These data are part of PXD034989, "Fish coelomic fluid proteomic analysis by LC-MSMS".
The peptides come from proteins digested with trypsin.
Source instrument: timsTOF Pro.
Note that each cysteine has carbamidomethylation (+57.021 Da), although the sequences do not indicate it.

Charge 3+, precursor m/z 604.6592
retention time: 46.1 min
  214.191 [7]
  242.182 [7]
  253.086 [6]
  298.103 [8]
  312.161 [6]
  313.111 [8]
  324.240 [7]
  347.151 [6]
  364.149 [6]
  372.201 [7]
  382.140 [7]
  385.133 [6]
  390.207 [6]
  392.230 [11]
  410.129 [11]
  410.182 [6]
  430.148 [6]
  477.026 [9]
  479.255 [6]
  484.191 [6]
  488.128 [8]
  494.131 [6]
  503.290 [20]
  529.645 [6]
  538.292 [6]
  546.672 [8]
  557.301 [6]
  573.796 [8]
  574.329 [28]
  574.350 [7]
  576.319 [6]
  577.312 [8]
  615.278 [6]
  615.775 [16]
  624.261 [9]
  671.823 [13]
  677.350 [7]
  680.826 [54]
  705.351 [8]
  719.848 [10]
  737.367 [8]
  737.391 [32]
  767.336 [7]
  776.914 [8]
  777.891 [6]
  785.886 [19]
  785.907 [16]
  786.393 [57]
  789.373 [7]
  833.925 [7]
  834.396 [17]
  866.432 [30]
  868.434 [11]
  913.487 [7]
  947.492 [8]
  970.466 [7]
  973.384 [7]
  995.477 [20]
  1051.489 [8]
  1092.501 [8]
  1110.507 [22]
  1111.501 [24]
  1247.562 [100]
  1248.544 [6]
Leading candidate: KLPILHDEEYALQSR
Conf.: high
Competing matches: none close
PTMs: none
Order taken from the database: K1-L2, Q13-R15
Assigned peaks:
a(2): 214.191
b(2): 242.182
internal EYA: 364.149
y(3)-H2O: 372.201
y(3): 390.207
y(4): 503.290
b(9)++: 538.292
y(5)-NH3: 557.301
y(5): 574.329
y(10)-H2O++: 615.278
y(10)-NH3++: 615.775
y(11)-H2O++: 671.823
y(11)++: 680.826
internal PILHDE: 705.351
y(12)++: 737.367
y(6): 737.391
y(14)-NH3++: 833.925
y(7): 866.432
y(8): 995.477
y(9)-H2O: 1092.501
y(9): 1110.507
y(10): 1247.562